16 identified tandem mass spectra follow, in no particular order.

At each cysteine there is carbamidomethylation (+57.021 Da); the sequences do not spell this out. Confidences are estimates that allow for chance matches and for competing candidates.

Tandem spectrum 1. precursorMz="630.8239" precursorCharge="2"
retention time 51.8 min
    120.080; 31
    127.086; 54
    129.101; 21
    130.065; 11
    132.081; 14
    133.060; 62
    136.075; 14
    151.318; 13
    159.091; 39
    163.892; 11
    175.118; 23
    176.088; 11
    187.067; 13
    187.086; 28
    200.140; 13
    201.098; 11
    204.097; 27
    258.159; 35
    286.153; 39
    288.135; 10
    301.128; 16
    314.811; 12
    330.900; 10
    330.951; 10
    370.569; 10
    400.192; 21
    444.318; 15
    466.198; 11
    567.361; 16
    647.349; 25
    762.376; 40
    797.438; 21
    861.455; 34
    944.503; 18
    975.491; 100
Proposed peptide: VWNVDELMVR
Confidence: confident
Error: +0.0 ppm; Bonds covered: 5 of 9; Order not fixed by the main ion series: V1-W2, E6-V9
Interpreted peaks: 175.118 is y1 +R; 647.349 is y5; 762.376 is y6 +D; 861.455 is y7 +V; 975.491 is y8 +N; 286.153 is b2 +VW; 400.192 is b3 +N; 258.159 is a2; 301.128 is int WN; 159.091 is imm(W)

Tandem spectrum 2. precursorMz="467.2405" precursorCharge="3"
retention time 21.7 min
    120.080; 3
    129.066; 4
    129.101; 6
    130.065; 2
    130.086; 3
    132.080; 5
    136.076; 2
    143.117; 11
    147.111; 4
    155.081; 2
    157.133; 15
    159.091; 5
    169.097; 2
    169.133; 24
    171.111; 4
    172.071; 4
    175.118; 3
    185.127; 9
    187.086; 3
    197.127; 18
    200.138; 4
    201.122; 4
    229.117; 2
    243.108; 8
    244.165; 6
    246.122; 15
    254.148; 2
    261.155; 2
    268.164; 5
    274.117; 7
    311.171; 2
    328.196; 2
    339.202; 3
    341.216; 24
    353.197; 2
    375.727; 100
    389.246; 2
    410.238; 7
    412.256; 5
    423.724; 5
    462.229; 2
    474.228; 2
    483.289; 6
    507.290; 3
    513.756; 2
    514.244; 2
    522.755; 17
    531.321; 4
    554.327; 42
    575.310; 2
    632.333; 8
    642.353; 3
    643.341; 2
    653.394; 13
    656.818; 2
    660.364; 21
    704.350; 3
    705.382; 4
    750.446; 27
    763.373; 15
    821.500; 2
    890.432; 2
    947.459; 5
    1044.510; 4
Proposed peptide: AGNLPGWEADKNK
Confidence: probable
Error: +7.5 ppm; Bonds covered: 10 of 12; Order not fixed by the main ion series: A1-G2, A9-D10
Interpreted peaks: 147.111 is y1 +K; 261.155 is y2 +N; 389.246 is y3 +K; 575.310 is y5 +AD; 704.350 is y6 +E; 890.432 is y7 +W; 947.459 is y8 +G; 474.228 is y8^2+; 1044.510 is y9 +P; 522.755 is y9^2+; 129.066 is b2 +AG; 243.108 is b3 +N; 129.101 is y1-H2O; 130.086 is y1-NH3; 513.756 is y9-H2O^2+; 514.244 is y9-NH3^2+; 159.091 is imm(W)

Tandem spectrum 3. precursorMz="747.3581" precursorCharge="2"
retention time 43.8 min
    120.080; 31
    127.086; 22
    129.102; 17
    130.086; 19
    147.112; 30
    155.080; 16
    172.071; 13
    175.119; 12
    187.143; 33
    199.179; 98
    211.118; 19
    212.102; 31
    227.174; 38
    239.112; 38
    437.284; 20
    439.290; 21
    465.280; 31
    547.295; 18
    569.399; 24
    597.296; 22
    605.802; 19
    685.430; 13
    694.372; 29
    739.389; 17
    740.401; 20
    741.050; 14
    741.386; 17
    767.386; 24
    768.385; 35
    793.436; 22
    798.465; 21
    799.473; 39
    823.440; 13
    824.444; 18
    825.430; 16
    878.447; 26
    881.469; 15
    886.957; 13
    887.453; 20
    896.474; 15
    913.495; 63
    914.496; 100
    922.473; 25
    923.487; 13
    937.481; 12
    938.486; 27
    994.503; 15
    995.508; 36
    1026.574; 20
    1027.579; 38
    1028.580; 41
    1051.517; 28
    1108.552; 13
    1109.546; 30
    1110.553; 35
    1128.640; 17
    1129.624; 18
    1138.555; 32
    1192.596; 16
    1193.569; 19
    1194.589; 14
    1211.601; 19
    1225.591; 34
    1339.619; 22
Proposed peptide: GPNSSEEVFCVLR
Confidence: confident
Error: +2.4 ppm; Bonds covered: 9 of 12; Order not fixed by the main ion series: G1-P2, C10-L12
Interpreted peaks: 175.119 is y1 +R; 547.295 is y4 +CVL; 694.372 is y5 +F; 793.436 is y6 +V; 922.473 is y7 +E; 1051.517 is y8 +E; 1138.555 is y9 +S; 1225.591 is y10 +S; 1339.619 is y11 +N; 155.080 is b2 +GP; 127.086 is a2; 120.080 is imm(F)

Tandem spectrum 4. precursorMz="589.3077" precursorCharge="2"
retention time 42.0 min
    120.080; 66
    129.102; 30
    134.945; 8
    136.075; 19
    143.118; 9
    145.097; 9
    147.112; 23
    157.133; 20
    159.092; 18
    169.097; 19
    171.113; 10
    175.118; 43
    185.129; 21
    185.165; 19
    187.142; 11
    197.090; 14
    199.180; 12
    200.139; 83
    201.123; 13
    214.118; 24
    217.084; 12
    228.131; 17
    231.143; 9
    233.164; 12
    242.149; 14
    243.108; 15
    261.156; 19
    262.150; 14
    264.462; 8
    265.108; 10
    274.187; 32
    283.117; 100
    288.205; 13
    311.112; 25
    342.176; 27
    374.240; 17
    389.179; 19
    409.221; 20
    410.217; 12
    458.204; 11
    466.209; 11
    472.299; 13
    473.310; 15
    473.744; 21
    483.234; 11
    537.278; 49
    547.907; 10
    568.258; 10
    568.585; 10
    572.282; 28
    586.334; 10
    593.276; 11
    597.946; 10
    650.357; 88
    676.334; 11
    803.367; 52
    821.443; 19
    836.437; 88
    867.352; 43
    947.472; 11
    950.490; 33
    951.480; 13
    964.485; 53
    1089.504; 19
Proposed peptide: VNQWLQFSR
Confidence: confident
Error: -2.7 ppm; Bonds covered: 7 of 8; Order not fixed by the main ion series: V1-N2
Interpreted peaks: 175.118 is y1 +R; 262.150 is y2 +S; 409.221 is y3 +F; 537.278 is y4 +Q; 650.357 is y5 +L; 836.437 is y6 +W; 964.485 is y7 +Q; 214.118 is b2 +VN; 342.176 is b3 +Q; 947.472 is y7-NH3; 473.744 is y7-H2O^2+; 197.090 is b2-NH3; 120.080 is imm(F); 159.092 is imm(W)

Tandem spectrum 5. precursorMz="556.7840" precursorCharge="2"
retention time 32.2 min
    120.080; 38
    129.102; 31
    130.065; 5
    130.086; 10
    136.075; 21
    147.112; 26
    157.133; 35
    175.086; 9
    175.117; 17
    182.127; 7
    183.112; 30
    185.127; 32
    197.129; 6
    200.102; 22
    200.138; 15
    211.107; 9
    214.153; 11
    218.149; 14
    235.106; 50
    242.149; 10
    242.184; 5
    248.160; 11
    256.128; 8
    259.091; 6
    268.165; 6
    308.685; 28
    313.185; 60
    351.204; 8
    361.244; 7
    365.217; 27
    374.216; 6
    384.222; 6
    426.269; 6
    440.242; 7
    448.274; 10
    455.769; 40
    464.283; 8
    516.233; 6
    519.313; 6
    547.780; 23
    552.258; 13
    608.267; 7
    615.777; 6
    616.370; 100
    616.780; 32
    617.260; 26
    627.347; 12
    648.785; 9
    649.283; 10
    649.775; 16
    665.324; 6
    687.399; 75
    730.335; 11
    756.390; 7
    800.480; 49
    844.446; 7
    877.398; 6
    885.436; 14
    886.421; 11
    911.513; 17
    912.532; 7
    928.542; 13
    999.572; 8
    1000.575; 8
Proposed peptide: QVEEYVFAK
Confidence: confident
Error: -1.4 ppm; Bonds covered: 7 of 8; Order not fixed by the main ion series: Q1-V2
Interpreted peaks: 147.112 is y1 +K; 218.149 is y2 +A; 365.217 is y3 +F; 464.283 is y4 +V; 627.347 is y5 +Y; 756.390 is y6 +E; 885.436 is y7 +E; 649.283 is b5; 129.102 is y1-H2O; 130.086 is y1-NH3; 211.107 is b2-NH3; 730.335 is b6-H2O; 877.398 is b7-H2O; 200.138 is a2; 547.780 is precursor-H2O^2+; 120.080 is imm(F); 136.075 is imm(Y)

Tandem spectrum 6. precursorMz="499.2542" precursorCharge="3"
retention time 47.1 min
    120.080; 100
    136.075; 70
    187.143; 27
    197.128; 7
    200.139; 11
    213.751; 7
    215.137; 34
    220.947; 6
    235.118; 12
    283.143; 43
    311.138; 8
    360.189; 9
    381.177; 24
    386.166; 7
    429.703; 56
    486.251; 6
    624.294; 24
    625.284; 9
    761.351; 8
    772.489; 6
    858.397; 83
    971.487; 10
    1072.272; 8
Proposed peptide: FYTIIPHNFGMR
Confidence: probable
Error: -2.3 ppm; Bonds covered: 5 of 11; Order not fixed by the main ion series: F1-Y2, T3-I4, N8-R12
Interpreted peaks: 624.294 is y5; 761.351 is y6 +H; 381.177 is y6^2+; 858.397 is y7 +P; 429.703 is y7^2+; 971.487 is y8 +I; 486.251 is y8^2+; 311.138 is b2 +FY; 283.143 is a2; 187.143 is int TI-CO; 197.128 is int TI-H2O; 215.137 is int TI; 235.118 is int PH; 120.080 is imm(F); 136.075 is imm(Y)

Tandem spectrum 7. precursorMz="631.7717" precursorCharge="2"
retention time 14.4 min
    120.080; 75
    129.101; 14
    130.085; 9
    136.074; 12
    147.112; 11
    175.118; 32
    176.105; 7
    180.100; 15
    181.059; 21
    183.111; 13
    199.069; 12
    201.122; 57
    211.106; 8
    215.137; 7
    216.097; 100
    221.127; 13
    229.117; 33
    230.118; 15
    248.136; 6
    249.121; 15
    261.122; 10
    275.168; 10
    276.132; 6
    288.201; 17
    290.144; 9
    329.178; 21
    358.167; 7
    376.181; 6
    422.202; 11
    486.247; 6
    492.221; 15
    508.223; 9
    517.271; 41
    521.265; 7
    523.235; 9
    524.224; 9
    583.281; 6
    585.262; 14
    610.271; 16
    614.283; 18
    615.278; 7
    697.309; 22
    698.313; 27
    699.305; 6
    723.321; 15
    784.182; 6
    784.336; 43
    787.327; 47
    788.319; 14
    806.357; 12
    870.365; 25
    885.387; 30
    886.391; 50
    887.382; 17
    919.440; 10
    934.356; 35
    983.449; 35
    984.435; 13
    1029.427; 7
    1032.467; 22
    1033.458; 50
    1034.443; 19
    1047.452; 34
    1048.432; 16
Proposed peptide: SQLM[Oxidation]SDYM[Oxidation]QK
Confidence: confident
Error: -2.4 ppm; Bonds covered: 7 of 9; Order not fixed by the main ion series: S1-Q2, S5-D6
Interpreted peaks: 147.112 is y1 +K; 275.168 is y2 +Q; 422.202 is y3 +M[Oxidation]; 585.262 is y4 +Y; 787.327 is y6 +SD; 934.356 is y7 +M[Oxidation]; 1047.452 is y8 +L; 524.224 is y8^2+; 216.097 is b2 +SQ; 329.178 is b3 +L; 129.101 is y1-H2O; 130.085 is y1-NH3; 521.265 is y4-CH4SO; 723.321 is y6-CH4SO; 870.365 is y7-CH4SO; 983.449 is y8-CH4SO; 1029.427 is y8-H2O; 492.221 is y8-CH4SO^2+; 199.069 is b2-NH3; 136.074 is imm(Y)

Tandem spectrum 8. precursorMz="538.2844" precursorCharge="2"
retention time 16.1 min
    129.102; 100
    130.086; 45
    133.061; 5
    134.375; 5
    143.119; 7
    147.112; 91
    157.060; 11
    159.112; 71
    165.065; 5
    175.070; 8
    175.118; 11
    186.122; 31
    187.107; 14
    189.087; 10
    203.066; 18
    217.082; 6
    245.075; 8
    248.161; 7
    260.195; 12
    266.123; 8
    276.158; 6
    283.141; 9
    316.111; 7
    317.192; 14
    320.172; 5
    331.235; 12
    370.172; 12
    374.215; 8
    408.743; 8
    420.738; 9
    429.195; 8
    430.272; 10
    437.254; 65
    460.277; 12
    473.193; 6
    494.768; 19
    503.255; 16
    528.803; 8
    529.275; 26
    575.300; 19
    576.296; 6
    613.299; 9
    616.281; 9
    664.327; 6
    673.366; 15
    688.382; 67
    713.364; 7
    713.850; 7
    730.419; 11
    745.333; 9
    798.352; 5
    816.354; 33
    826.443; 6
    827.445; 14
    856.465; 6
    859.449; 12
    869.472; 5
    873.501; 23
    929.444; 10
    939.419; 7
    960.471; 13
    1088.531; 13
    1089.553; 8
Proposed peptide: SDGKLDEAIK
Confidence: confident
Error: -1.4 ppm; Bonds covered: 9 of 9; Order not fixed by the main ion series: none
Interpreted peaks: 147.112 is y1 +K; 260.195 is y2 +I; 331.235 is y3 +A; 460.277 is y4 +E; 575.300 is y5 +D; 688.382 is y6 +L; 408.743 is y7^2+ +K; 873.501 is y8 +G; 437.254 is y8^2+; 494.768 is y9^2+ +D; 203.066 is b2 +SD; 745.333 is b7; 129.102 is y1-H2O; 130.086 is y1-NH3; 370.172 is b4-H2O; 798.352 is b8-H2O; 175.070 is a2; 529.275 is precursor-H2O^2+; 186.122 is int GK; 217.082 is int DE-CO; 245.075 is int DE; 316.111 is int DEA; 429.195 is int LDEA

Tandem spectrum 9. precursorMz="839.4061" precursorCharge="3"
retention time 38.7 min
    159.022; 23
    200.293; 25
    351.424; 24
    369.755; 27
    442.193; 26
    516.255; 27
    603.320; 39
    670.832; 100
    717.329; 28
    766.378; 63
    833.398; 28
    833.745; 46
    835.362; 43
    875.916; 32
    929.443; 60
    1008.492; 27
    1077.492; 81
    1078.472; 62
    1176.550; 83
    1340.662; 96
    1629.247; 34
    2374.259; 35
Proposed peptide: ERDTFGELEVPADKYYGAQTAR
Confidence: probable
Error: -0.6 ppm; Bonds covered: 6 of 21; Order not fixed by the main ion series: E1-E7, L8-E9, P11-K14, G17-R22
Interpreted peaks: 603.320 is y6; 766.378 is y7 +Y; 929.443 is y8 +Y; 1340.662 is y12; 670.832 is y12^2+; 835.362 is b7; 1077.492 is b9 +LE; 1176.550 is b10 +V; 875.916 is b15^2+; 833.398 is precursor-H2O^3+; 833.745 is precursor-NH3^3+

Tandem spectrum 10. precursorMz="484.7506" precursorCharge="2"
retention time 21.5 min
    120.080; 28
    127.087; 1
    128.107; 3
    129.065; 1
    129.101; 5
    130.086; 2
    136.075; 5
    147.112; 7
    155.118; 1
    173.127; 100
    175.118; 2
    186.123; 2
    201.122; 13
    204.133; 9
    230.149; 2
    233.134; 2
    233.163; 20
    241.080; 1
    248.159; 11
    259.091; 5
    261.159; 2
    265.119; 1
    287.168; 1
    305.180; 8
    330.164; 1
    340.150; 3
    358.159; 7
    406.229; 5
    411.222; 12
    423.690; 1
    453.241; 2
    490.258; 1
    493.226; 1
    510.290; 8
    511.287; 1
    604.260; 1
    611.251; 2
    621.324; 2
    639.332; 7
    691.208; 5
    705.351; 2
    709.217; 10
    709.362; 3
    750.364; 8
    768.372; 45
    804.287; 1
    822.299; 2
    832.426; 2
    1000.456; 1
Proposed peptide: SIEEVYTK
Confidence: confident
Error: +0.4 ppm; Bonds covered: 6 of 7; Order not fixed by the main ion series: S1-I2
Interpreted peaks: 147.112 is y1 +K; 248.159 is y2 +T; 411.222 is y3 +Y; 510.290 is y4 +V; 639.332 is y5 +E; 768.372 is y6 +E; 201.122 is b2 +SI; 330.164 is b3 +E; 129.101 is y1-H2O; 130.086 is y1-NH3; 230.149 is y2-H2O; 621.324 is y5-H2O; 750.364 is y6-H2O; 173.127 is a2; 241.080 is int EE-H2O; 259.091 is int EE; 265.119 is int YT; 340.150 is int EEV-H2O; 358.159 is int EEV; 493.226 is int EVYT; 136.075 is imm(Y)

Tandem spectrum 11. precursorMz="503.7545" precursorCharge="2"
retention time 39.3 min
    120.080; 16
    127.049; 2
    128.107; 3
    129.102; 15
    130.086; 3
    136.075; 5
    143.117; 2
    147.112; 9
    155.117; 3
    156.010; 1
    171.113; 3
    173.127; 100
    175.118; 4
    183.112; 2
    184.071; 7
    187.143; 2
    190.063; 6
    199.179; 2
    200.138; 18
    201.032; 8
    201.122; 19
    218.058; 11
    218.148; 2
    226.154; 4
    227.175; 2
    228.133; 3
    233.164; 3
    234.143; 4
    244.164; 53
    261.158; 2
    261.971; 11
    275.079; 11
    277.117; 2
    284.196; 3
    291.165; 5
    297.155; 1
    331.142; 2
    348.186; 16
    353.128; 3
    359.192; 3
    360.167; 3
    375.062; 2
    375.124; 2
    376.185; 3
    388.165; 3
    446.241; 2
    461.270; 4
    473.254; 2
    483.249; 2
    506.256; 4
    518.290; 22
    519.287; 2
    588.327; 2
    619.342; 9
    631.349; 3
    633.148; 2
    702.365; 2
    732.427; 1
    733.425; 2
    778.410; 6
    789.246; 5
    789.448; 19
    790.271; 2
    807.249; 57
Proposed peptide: GCGLLFDPK
Confidence: confident
Error: -0.9 ppm; Bonds covered: 7 of 8; Order not fixed by the main ion series: G1-C2
Interpreted peaks: 147.112 is y1 +K; 244.164 is y2 +P; 359.192 is y3 +D; 506.256 is y4 +F; 619.342 is y5 +L; 732.427 is y6 +L; 789.448 is y7 +G; 218.058 is b2 +GC; 275.079 is b3 +G; 388.165 is b4 +L; 129.102 is y1-H2O; 130.086 is y1-NH3; 226.154 is y2-H2O; 190.063 is a2; 360.167 is a4; 284.196 is int GLL; 331.142 is int CGL; 376.185 is int LFD; 120.080 is imm(F)

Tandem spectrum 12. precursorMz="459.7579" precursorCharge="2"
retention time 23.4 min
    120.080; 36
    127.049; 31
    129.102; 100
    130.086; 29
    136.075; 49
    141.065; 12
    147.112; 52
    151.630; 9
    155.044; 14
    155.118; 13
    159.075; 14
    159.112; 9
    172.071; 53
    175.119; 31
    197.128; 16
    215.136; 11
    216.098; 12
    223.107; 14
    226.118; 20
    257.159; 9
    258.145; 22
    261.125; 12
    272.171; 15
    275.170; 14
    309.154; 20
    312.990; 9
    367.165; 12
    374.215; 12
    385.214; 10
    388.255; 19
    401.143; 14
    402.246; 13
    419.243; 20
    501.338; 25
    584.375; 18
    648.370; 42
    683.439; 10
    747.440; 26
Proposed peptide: GNVM[Oxidation]LLQK
Confidence: confident
Error: +0.9 ppm; Bonds covered: 6 of 7; Order not fixed by the main ion series: G1-N2
Interpreted peaks: 147.112 is y1 +K; 275.170 is y2 +Q; 388.255 is y3 +L; 501.338 is y4 +L; 648.370 is y5 +M[Oxidation]; 747.440 is y6 +V; 172.071 is b2 +GN; 129.102 is y1-H2O; 130.086 is y1-NH3; 257.159 is y2-H2O; 258.145 is y2-NH3; 584.375 is y5-CH4SO; 683.439 is y6-CH4SO; 155.044 is b2-NH3; 401.143 is b4-NH3

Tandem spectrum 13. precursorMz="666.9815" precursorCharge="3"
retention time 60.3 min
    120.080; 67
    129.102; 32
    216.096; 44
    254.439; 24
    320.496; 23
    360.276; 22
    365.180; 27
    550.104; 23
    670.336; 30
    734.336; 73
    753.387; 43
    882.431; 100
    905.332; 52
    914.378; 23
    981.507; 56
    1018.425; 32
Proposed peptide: SQAQSCENLVEFLQSMK
Confidence: probable
Error: +2.0 ppm; Bonds covered: 6 of 16; Order not fixed by the main ion series: S1-Q2, A3-N8, F12-Q14, S15-K17
Interpreted peaks: 365.180 is y3 +SMK; 753.387 is y6 +FLQ; 882.431 is y7 +E; 981.507 is y8 +V; 216.096 is b2 +SQ; 905.332 is b8; 1018.425 is b9 +L; 129.102 is y1-H2O; 120.080 is imm(F)

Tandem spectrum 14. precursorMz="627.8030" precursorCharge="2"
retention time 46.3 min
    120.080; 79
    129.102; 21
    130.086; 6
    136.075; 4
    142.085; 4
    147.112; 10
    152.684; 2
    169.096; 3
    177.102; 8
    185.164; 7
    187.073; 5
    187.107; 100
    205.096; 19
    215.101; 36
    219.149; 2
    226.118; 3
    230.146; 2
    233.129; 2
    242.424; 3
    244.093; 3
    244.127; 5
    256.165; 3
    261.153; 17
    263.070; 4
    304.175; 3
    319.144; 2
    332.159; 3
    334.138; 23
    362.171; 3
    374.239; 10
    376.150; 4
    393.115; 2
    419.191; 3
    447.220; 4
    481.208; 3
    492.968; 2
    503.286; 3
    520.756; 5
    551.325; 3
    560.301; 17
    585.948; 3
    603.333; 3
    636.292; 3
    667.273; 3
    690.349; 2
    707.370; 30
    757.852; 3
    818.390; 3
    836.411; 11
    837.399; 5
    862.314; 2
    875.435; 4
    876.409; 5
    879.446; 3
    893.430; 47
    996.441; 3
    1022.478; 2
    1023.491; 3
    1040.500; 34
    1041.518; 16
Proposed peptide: DVFGEFGEINK
Confidence: confident
Error: -1.1 ppm; Bonds covered: 9 of 10; Order not fixed by the main ion series: D1-V2
Interpreted peaks: 147.112 is y1 +K; 261.153 is y2 +N; 374.239 is y3 +I; 503.286 is y4 +E; 560.301 is y5 +G; 707.370 is y6 +F; 836.411 is y7 +E; 893.430 is y8 +G; 447.220 is y8^2+; 1040.500 is y9 +F; 520.756 is y9^2+; 215.101 is b2 +DV; 362.171 is b3 +F; 419.191 is b4 +G; 129.102 is y1-H2O; 130.086 is y1-NH3; 244.127 is y2-NH3; 690.349 is y6-NH3; 876.409 is y8-NH3; 187.107 is a2; 177.102 is int FG-CO; 205.096 is int FG; 334.138 is int FGE; 481.208 is int FGEF; 120.080 is imm(F)

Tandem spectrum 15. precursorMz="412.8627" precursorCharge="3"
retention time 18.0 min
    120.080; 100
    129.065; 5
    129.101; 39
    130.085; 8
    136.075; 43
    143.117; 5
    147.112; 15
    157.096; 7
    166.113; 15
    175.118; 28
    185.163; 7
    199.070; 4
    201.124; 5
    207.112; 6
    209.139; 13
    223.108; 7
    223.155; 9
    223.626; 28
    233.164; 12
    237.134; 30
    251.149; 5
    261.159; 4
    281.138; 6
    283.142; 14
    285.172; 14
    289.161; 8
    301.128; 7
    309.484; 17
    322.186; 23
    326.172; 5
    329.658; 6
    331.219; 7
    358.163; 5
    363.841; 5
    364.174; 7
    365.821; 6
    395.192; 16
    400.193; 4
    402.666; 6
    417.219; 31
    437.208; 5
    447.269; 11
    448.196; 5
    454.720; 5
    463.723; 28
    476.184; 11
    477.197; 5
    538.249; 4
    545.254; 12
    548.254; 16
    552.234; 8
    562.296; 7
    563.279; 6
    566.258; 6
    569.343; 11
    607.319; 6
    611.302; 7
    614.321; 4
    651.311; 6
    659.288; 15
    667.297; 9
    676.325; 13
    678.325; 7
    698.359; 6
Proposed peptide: FYHIDDDRR
Confidence: confident
Error: -1.7 ppm; Bonds covered: 7 of 8; Order not fixed by the main ion series: I4-D5
Interpreted peaks: 175.118 is y1 +R; 331.219 is y2 +R; 166.113 is y2^2+; 223.626 is y3^2+ +D; 281.138 is y4^2+ +D; 395.192 is y6^2+ +ID; 463.723 is y7^2+ +H; 309.484 is y7^3+; 545.254 is y8^2+ +Y; 363.841 is y8^3+; 448.196 is b3 +FYH; 454.720 is y7-H2O^2+; 283.142 is a2; 120.080 is imm(F); 136.075 is imm(Y)

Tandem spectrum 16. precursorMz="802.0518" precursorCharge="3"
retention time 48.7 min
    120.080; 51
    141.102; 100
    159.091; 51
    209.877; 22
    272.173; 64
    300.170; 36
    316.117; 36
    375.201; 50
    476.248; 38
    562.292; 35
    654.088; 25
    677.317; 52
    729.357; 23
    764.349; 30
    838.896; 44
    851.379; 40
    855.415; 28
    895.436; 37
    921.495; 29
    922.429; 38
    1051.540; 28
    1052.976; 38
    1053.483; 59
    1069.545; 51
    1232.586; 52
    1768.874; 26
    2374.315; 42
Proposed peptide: IWDAELGNCLYTINHQTPMK
Confidence: probable
Error: -0.7 ppm; Bonds covered: 9 of 19; Order not fixed by the main ion series: D3-E5, G7-L10, T12-I13, N14-Q16, P18-K20
Interpreted peaks: 375.201 is y3 +PMK; 476.248 is y4 +T; 855.415 is y7 +NHQ; 1069.545 is y9 +TI; 1232.586 is y10 +Y; 838.896 is y14^2+; 895.436 is y15^2+ +L; 1052.976 is y18^2+ +DAE; 764.349 is y19^3+ +W; 300.170 is b2 +IW; 1051.540 is y9-H2O; 272.173 is a2; 159.091 is imm(W); 1053.483 is y18^2+ M+1

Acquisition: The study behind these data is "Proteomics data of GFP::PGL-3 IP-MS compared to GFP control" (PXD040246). The sample was sourced from Caenorhabditis elegans. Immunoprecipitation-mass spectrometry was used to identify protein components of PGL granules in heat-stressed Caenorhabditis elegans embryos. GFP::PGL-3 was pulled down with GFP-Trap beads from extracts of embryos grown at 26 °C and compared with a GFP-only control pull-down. Sample details: material: embryos; treatment: heat stress (26 °C); extract: GFP-Trap immunoprecipitation. Proteins were cut into peptides with trypsin. The fragmentation method was HCD, and the measurements were made on Orbitrap Exploris 480.